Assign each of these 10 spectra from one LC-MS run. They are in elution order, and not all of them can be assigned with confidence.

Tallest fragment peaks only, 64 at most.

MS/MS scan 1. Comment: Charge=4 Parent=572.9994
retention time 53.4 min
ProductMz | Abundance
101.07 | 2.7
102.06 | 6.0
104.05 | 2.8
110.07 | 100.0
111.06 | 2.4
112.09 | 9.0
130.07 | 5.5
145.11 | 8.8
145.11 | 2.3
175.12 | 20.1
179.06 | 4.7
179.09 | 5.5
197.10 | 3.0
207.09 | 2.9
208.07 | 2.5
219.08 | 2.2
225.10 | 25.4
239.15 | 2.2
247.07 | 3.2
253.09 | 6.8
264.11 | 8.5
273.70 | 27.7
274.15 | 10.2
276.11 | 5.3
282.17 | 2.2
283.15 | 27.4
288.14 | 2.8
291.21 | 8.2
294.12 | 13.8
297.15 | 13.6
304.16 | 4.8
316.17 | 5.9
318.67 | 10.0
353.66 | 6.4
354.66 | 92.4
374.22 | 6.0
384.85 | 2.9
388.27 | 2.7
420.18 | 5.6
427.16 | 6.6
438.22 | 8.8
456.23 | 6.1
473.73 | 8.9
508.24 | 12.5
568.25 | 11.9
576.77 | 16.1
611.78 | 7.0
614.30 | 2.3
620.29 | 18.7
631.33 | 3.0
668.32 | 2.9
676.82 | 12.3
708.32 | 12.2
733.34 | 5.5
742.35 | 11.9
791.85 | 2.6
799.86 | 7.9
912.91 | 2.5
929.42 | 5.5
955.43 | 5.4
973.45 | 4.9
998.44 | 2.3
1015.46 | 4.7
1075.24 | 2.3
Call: (+144.10)-HSSHDMLSHS(+79.97)WEGNRER
Chance of being right: 99%
Close rivals: n/a
Neutral mass: 2287.968 Da
Interpreted peaks:
mz,ion
102.06,immonium E
104.05,immonium M
110.07,immonium H
112.09,immonium R-NH3
145.11,whole tag
175.12,y1
197.10,internal SH-CO
207.09,internal SH-H2O
219.08,internal DM-CO
225.10,internal SH
247.07,internal DM
253.09,internal HD
282.17,b1
288.14,b4-H2O²⁺
297.15,b4²⁺
304.16,y2
316.17,y5²⁺
354.66,b5²⁺
420.18,b6²⁺
427.16,internal SSHD
438.22,b3-H2O
456.23,b3
473.73,y7²⁺
508.24,y8-H3PO4²⁺
576.77,y9-H3PO4²⁺
614.30,y5-NH3
620.29,y10-H3PO4²⁺
631.33,y5
676.82,y11-H3PO4²⁺
708.32,b5
799.86,y13-H3PO4²⁺
929.42,y7-NH3
955.43,y16-H3PO4²⁺
1015.46,y8-H3PO4

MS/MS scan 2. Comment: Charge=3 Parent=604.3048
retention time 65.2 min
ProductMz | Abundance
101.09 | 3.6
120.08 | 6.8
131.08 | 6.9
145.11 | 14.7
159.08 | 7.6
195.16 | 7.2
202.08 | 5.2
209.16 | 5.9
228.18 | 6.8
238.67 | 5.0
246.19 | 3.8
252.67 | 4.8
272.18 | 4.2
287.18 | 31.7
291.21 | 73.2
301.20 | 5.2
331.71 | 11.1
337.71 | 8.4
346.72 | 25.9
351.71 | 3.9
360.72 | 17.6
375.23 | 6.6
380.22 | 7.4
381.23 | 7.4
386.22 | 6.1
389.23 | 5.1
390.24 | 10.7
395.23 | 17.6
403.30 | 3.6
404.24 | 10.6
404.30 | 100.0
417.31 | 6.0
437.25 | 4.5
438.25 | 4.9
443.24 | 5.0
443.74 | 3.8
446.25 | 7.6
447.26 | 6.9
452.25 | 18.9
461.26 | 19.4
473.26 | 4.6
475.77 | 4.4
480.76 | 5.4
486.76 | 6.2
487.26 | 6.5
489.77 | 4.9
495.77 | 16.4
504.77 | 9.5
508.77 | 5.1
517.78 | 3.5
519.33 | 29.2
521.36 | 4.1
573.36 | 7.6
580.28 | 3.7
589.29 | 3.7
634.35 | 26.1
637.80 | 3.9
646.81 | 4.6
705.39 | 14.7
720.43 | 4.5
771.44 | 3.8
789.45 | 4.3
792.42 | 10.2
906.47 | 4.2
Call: (+144.10)-K(+144.10)SS(+79.97)FSNSADDIK(+144.10)
Chance of being right: 90%
Close rivals: (+144.10)-K(+144.10)S(+79.97)SFSNSADDIK(+144.10) (5%)
Positional isomers that this scan does not fully resolve.
Neutral mass: 1809.893 Da
Interpreted peaks for the first candidate:
mz,ion
120.08,immonium F
131.08,internal SA-CO
145.11,whole tag
159.08,internal SA
202.08,internal SN
209.16,b1²⁺
252.67,b2²⁺
287.18,b3-H3PO4²⁺
291.21,y1
360.72,b4-H3PO4²⁺
404.24,b5-H3PO4²⁺
404.30,y2
417.31,b1
461.26,b6-H3PO4²⁺
504.77,b7-H3PO4²⁺
519.33,y3
573.36,b3-H3PO4
634.35,y4
705.39,y5
720.43,b4-H3PO4
792.42,y6
906.47,y7

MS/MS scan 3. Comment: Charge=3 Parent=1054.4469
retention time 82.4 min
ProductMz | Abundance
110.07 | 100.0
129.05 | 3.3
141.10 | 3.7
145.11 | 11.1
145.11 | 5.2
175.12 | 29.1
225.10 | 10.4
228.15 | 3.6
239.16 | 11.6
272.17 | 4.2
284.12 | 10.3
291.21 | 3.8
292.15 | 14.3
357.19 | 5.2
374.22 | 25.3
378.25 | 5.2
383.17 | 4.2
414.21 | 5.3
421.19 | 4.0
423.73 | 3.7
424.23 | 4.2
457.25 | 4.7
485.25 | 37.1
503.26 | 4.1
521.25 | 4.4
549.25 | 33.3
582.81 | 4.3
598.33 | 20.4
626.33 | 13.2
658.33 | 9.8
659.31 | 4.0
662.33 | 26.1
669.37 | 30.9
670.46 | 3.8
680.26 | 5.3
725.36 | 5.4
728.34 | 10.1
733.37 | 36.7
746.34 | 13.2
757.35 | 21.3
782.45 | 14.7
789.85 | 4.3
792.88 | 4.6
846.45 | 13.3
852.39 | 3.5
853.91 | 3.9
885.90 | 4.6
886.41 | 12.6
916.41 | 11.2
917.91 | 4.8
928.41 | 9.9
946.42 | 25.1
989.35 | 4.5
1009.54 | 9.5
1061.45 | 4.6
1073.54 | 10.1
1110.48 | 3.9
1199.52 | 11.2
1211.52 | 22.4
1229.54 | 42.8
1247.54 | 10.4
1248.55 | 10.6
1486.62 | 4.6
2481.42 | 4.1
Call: (+144.10)-M(+15.99)EGAIAISSAHSM(+15.99)DAADPADAESS(+79.97)SEGAAR
Chance of being right: 40%
Close rivals: (+144.10)-M(+15.99)EGAIAISSAHSM(+15.99)DAADPADAESSS(+79.97)EGAAR (40%); (+144.10)-M(+15.99)EGAIAISSAHSM(+15.99)DAADPADAES(+79.97)SSEGAAR (15%)
Positional isomers that this scan does not fully resolve.
Neutral mass: 3160.319 Da
Interpreted peaks for the first candidate:
mz,ion
110.07,immonium H
145.11,whole tag
175.12,y1
225.10,internal HS
228.15,y2-H2O
284.12,internal ADP
292.15,b1
357.19,y4-NH3
374.22,y4
383.17,internal SSAH
414.21,b3-CH4SO
421.19,b2
485.25,y5-H2O
503.26,y5
521.25,a4
549.25,b4
598.33,b5-CH4SO
658.33,b12²⁺
659.31,y7-H3PO4
662.33,b5
669.37,b6-CH4SO
733.37,b6
746.34,y8-H3PO4
782.45,b7-CH4SO
846.45,b7
917.91,b17²⁺
946.42,y10-H3PO4
1061.45,y11-H3PO4
1073.54,b10-H2O
1229.54,y13-H3PO4

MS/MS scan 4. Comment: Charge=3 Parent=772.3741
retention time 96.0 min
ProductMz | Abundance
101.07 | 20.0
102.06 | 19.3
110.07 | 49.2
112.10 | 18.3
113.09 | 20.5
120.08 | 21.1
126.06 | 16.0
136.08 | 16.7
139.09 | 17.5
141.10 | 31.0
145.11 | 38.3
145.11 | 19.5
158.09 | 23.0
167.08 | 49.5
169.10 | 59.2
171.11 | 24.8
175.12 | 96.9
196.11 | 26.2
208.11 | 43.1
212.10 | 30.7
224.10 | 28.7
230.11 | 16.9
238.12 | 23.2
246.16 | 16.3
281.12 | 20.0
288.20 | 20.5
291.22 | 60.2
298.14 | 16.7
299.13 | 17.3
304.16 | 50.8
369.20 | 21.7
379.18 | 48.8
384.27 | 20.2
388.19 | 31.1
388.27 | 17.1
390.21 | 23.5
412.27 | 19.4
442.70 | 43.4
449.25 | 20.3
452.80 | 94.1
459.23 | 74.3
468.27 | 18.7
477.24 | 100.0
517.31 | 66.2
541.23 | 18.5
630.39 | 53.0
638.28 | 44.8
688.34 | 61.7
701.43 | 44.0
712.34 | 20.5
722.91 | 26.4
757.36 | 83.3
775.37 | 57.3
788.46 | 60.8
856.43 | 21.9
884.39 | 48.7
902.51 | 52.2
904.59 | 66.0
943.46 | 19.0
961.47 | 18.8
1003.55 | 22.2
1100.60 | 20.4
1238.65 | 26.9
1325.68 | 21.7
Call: (+144.10)-TGSSPNSVSSS(+79.97)PTNSAITQLR
Chance of being right: 85%
Close rivals: (+144.10)-TGSSPNSVSS(+79.97)SPTNSAITQLR (10%)
Positional isomers that this scan does not fully resolve.
Neutral mass: 2314.100 Da
Interpreted peaks for the first candidate:
mz,ion
101.07,immonium Q
145.11,whole tag
158.09,y1-NH3
175.12,y1
212.10,internal PN
230.11,internal TQ
246.16,b1
281.12,internal SPN-H2O
288.20,y2
299.13,internal SPN
390.21,b3
449.25,a4
459.23,b4-H2O
477.24,b4
517.31,y4
630.39,y5
688.34,b6
701.43,y6
712.34,y13-H2O²⁺
757.36,b7-H2O
775.37,b7
788.46,y7
856.43,b8-H2O
902.51,y8
943.46,b9-H2O
961.47,b9
1003.55,y9
1100.60,y10

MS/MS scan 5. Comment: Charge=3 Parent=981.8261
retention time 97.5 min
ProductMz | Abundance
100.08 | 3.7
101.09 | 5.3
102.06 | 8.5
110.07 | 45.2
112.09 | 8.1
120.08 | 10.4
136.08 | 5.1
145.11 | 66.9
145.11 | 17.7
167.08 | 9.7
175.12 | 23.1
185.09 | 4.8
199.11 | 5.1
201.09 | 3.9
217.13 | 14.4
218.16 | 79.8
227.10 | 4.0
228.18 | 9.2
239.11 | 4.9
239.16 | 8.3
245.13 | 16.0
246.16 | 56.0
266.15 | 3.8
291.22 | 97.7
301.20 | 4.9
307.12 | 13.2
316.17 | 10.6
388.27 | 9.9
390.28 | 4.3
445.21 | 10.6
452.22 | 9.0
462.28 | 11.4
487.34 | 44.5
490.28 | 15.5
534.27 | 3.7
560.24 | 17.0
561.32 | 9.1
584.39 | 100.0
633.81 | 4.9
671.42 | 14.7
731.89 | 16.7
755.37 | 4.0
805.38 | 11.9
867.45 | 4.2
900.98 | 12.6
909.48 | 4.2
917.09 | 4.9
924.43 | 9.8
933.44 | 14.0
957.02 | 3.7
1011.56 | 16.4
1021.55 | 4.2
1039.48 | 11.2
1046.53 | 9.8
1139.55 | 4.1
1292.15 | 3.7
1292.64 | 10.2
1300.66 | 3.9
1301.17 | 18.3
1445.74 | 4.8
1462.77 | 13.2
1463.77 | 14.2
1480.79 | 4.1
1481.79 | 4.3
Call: (+144.10)-TPFAEDQLHTVPERS(+79.97)PENSPPVK(+144.10)
Chance of being right: 60%
Close rivals: (+144.10)-TPFAEDQLHT(+79.97)VPERSPENSPPVK(+144.10) (40%)
Positional isomers that this scan does not fully resolve.
Neutral mass: 2942.456 Da
Interpreted peaks for the first candidate:
mz,ion
102.06,immonium E
110.07,immonium H
112.09,immonium R-NH3
120.08,immonium F
145.11,whole tag
167.08,internal SP-H2O
185.09,internal SP
199.11,internal PE-CO
201.09,internal AE
217.13,internal PF-CO
218.16,a1
227.10,internal PE
239.11,internal HT
245.13,internal PF
246.16,b1
291.22,y1
316.17,internal PFA
390.28,y2
445.21,internal PFAE
462.28,a3
487.34,y3
490.28,b3
560.24,internal PFAED
561.32,b4
584.39,y4
633.81,b10-H2O²⁺
671.42,y5
731.89,y12-H3PO4²⁺
805.38,b6
933.44,b7
957.02,y16-H3PO4²⁺
1011.56,y8
1046.53,b8
1300.66,y22-H3PO4²⁺

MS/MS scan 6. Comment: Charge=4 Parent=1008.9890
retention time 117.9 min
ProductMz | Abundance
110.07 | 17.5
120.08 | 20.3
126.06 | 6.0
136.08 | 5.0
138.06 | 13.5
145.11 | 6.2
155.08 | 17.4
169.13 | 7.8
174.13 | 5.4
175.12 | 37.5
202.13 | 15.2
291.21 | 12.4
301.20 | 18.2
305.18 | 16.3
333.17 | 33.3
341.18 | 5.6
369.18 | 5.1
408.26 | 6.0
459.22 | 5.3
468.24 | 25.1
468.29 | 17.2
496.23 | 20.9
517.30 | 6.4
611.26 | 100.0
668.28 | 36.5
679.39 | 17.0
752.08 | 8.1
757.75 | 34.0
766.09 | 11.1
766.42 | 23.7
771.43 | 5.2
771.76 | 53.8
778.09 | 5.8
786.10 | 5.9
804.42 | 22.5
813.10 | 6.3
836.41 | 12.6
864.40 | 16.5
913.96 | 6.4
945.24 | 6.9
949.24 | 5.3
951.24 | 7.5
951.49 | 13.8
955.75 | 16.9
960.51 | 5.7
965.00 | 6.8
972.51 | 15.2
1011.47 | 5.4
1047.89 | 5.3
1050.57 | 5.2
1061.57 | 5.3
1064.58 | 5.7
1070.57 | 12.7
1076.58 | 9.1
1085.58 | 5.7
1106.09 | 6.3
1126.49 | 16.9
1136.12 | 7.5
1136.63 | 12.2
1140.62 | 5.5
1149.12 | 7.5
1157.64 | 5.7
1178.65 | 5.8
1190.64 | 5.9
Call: (+144.10)-GMYDGPVFDLTTT(+79.97)PK(+144.10)GGTPAGSTRGS(+79.97)PTRPNPPVR
Chance of being right: 25%
Close rivals: (+144.10)-GMYDGPVFDLTTTPK(+144.10)GGT(+79.97)PAGSTRGS(+79.97)PTRPNPPVR (15%); (+144.10)-GMYDGPVFDLT(+79.97)TTPK(+144.10)GGTPAGSTRGS(+79.97)PTRPNPPVR (10%); (+144.10)-GMYDGPVFDLTT(+79.97)TPK(+144.10)GGTPAGSTRGS(+79.97)PTRPNPPVR (5%)
Positional isomers that this scan does not fully resolve.
Neutral mass: 4031.927 Da
Interpreted peaks for the first candidate:
mz,ion
120.08,immonium F
136.08,immonium Y
145.11,whole tag
155.08,internal GP
174.13,a1
175.12,y1
202.13,b1
305.18,a2
333.17,b2
369.18,internal DGPV
459.22,internal PVFD
468.24,a3
468.29,y4
496.23,b3
517.30,y9²⁺
611.26,b4
668.28,b5
679.39,y6
804.42,y22³⁺
836.41,a7
864.40,b7
913.96,y17²⁺
972.51,y20-H3PO4²⁺
1011.47,b8
1126.49,b9

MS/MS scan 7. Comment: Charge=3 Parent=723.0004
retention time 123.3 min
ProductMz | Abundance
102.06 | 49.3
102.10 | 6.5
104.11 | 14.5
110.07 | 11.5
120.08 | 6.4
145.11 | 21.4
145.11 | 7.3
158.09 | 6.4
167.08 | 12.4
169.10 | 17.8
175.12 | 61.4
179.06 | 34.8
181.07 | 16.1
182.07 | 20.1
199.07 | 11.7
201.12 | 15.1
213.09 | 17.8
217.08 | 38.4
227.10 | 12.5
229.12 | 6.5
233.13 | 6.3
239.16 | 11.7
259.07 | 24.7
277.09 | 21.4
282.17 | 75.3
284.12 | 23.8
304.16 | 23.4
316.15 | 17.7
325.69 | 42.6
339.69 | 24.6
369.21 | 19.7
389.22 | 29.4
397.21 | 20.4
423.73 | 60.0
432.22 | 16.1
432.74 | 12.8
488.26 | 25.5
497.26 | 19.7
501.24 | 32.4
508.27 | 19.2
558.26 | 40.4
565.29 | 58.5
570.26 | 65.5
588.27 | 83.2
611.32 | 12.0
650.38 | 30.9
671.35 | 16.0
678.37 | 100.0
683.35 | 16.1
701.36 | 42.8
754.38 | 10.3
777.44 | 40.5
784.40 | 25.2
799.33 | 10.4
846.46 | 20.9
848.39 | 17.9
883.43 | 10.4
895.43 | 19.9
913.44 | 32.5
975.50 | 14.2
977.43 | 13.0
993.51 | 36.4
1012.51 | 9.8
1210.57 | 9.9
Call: (+144.10)-HPEGIVSEVEM(+15.99)LSS(+79.97)QER
Chance of being right: 98%
Close rivals: n/a
Neutral mass: 2165.979 Da
Interpreted peaks:
mz,ion
102.06,immonium E
110.07,immonium H
145.11,whole tag
158.09,y1-NH3
175.12,y1
199.07,internal SE-H2O
201.12,internal LS
217.08,internal SE
227.10,internal PE
229.12,internal EV
259.07,internal EM(+15.99)-H2O
277.09,internal EM(+15.99)
282.17,b1
284.12,internal PEG
304.16,y2
316.15,internal VSE
339.69,b5²⁺
389.22,b6²⁺
397.21,internal PEGI
423.73,b7-H2O²⁺
432.22,y3
432.74,b7²⁺
488.26,b8-H2O²⁺
497.26,b8²⁺
501.24,y4-H3PO4
508.27,b3
565.29,b4
588.27,y5-H3PO4
611.32,b10²⁺
650.38,a5
678.37,b5
701.36,y6-H3PO4
777.44,b6
799.33,y6
846.46,b7-H2O
848.39,y7-H3PO4
883.43,b15-H3PO4²⁺
975.50,b8-H2O
977.43,y8-H3PO4
993.51,b8

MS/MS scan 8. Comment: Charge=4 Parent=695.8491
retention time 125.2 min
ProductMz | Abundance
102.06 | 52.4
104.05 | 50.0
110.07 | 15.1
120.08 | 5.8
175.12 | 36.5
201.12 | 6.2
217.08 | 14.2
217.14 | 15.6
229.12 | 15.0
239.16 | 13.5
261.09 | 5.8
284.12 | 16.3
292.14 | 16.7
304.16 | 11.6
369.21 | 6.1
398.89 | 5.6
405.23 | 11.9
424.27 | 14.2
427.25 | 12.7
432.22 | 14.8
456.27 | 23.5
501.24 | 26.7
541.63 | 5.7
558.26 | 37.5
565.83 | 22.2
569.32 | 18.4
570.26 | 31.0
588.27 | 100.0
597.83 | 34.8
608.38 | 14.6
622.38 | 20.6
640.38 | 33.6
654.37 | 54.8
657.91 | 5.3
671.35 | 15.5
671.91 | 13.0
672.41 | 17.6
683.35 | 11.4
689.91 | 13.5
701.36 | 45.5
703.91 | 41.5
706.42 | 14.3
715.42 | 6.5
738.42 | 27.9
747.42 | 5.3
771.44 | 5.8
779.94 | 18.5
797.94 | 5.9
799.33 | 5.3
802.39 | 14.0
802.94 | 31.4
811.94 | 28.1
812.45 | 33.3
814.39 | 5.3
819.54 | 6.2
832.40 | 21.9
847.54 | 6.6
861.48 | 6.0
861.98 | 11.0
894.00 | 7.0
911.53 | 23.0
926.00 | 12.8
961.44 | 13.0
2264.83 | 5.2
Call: (+144.10)-M(+15.99)LPK(+144.10)HPEGIVSEVEMLSS(+79.97)QER
Chance of being right: 98%
Close rivals: n/a
Neutral mass: 2779.367 Da
Interpreted peaks:
mz,ion
102.06,immonium E
104.05,immonium M
110.07,immonium H
175.12,y1
201.12,internal LS
217.08,internal SE
229.12,internal EV
261.09,internal EM
284.12,internal PEG
292.14,b1
304.16,y2
398.89,b8³⁺
405.23,b2
432.22,y3
456.27,b5²⁺
501.24,y4-H3PO4
541.63,b12³⁺
569.32,b7²⁺
588.27,y5-H3PO4
597.83,b8²⁺
654.37,b9²⁺
671.35,precursor-H3PO4⁴⁺
701.36,y6-H3PO4
703.91,b10²⁺
738.42,b11-H2O²⁺
747.42,b11²⁺
799.33,y6
802.94,b12-H2O²⁺
811.94,b12²⁺
812.45,b12²⁺ 13C
832.40,y7-H3PO4
847.54,b5-CH4SO
861.48,b13²⁺
861.98,b13²⁺ 13C
911.53,b5
926.00,b14²⁺
961.44,y8-H3PO4

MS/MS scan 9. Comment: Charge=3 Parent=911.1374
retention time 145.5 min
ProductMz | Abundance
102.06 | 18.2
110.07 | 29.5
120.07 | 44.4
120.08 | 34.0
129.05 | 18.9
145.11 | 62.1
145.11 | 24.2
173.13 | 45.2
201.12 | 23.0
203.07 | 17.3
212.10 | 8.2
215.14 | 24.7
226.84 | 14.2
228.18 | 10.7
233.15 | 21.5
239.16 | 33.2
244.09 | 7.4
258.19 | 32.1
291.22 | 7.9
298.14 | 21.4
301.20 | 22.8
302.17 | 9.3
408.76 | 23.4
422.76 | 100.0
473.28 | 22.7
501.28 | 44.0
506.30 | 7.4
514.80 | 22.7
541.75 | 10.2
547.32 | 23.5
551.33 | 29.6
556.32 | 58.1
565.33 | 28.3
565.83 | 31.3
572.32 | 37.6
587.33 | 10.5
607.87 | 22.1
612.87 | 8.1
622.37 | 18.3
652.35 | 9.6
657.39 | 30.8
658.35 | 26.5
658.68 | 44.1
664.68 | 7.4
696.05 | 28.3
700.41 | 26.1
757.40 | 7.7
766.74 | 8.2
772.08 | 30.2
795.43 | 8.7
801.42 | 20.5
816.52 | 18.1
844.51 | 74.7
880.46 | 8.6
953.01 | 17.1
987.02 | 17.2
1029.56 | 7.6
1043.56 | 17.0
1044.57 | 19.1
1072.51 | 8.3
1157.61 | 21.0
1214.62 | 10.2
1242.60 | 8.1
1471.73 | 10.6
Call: (+144.10)-LNEAK(+144.10)PSTIATSMRDS(+79.97)LIDSLT
Chance of being right: 45%
Close rivals: (+144.10)-LNEAK(+144.10)PSTIATS(+79.97)MRDSLIDSLT (25%); (+144.10)-LNEAK(+144.10)PSTIAT(+79.97)SMRDSLIDSLT (15%); (+144.10)-LNEAK(+144.10)PST(+79.97)IATSMRDSLIDSLT (10%)
Positional isomers that this scan does not fully resolve.
Neutral mass: 2730.390 Da
Interpreted peaks for the first candidate:
mz,ion
102.06,y1-H2O
120.07,y1
145.11,whole tag
173.13,internal SL-CO
201.12,internal SL
203.07,internal DS
215.14,y2-H2O
233.15,y2
244.09,internal NE
258.19,b1
302.17,y3-H2O
422.76,b5²⁺
473.28,a3
501.28,b3
514.80,b7²⁺
556.32,b8-H2O²⁺
565.33,b8²⁺
565.83,b8²⁺ 13C
572.32,b4
587.33,internal NEAK(+144.10)
612.87,b9-H2O²⁺
657.39,b10²⁺
816.52,a5
844.51,b5
987.02,b16-H3PO4²⁺
1043.56,b17-H3PO4²⁺
1157.61,b19-H3PO4²⁺

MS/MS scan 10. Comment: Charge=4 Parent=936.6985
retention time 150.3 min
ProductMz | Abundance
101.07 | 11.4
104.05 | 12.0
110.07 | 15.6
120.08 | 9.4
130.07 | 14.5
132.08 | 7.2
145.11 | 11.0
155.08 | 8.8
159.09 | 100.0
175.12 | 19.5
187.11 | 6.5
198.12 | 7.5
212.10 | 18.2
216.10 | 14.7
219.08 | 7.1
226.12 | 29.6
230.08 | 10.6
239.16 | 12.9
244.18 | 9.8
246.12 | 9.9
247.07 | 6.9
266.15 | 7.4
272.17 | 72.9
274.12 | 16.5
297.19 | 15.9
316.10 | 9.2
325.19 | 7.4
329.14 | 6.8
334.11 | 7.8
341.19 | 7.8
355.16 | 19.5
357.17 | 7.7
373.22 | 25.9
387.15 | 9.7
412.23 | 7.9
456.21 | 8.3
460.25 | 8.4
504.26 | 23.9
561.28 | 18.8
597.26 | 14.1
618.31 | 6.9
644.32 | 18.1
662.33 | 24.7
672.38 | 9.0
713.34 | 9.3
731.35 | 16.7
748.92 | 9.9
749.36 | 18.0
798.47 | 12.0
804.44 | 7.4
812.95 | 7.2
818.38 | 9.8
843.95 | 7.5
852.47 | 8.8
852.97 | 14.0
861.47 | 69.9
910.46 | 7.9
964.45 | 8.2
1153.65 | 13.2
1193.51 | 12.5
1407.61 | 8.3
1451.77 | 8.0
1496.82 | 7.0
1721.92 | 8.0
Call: (+144.10)-VEMGTSSQNDVDMSWIPQETLNQINK(+144.10)AS(+79.97)PR
Chance of being right: 99%
Close rivals: n/a
Neutral mass: 3742.765 Da
Interpreted peaks:
mz,ion
101.07,immonium Q
104.05,immonium M
145.11,whole tag
159.09,immonium W
175.12,y1
198.12,internal PQ-CO
216.10,internal SQ
219.08,internal MS
226.12,internal PQ
230.08,internal ND
244.18,b1
246.12,internal SW-CO
247.07,internal DM
272.17,y2
274.12,internal SW
316.10,internal DMS-H2O
329.14,internal NDV
334.11,internal DMS
341.19,y3-H3PO4
355.16,internal PQE
373.22,b2
412.23,y4-H3PO4
456.21,internal PQET
504.26,b3
561.28,b4
644.32,b5-H2O
662.33,b5
731.35,b6-H2O
748.92,y12-H3PO4²⁺
749.36,b6
798.47,y6-H3PO4
812.95,y13-H3PO4²⁺
818.38,b7-H2O
861.47,y14-H3PO4²⁺
910.46,y14²⁺
964.45,b8
1153.65,y9-H3PO4
1193.51,b10
1407.61,b12
1496.82,y12-H3PO4

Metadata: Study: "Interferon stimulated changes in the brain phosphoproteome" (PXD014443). Sample source (organism): Mus musculus. Protein cleavage by trypsin. These spectra were measured on Q Exactive.